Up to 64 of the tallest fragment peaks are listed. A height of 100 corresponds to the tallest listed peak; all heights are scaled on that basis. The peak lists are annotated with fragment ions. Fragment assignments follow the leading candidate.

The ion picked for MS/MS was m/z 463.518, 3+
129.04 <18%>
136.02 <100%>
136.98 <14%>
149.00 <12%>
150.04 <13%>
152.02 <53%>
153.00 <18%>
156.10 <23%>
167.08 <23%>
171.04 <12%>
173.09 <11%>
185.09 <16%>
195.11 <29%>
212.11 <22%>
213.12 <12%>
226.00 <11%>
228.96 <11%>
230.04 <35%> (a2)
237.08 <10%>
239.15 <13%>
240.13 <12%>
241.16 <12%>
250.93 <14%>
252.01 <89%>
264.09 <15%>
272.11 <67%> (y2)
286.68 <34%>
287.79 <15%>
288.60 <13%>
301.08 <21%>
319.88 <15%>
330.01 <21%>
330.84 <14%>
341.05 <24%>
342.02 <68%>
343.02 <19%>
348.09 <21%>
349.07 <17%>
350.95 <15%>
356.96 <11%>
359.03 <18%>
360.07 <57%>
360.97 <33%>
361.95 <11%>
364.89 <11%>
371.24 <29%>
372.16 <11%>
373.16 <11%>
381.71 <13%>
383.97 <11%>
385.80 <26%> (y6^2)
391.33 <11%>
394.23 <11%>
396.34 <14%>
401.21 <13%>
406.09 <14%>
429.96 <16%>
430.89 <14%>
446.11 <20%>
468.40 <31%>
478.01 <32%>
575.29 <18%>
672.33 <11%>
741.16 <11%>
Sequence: QEPPS(ph)PPHS(ph)PR (99%)
Modified residues: phosphorylation on S5 and phosphorylation on S9; Molecular formula: C53H83N17O23P2; Theoretical neutral mass: 1387.5323 Da; Intensity explained: 9%; Neutral mass: 1387.532 Da

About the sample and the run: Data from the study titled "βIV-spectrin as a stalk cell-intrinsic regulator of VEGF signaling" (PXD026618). The sample under study is from Mus musculus. Experimental condition: material: endothelial cells; extract: phosphopeptide enrichment, TiO2. Run on Orbitrap Fusion Lumos. Fragment tolerance: 0.5 m/z.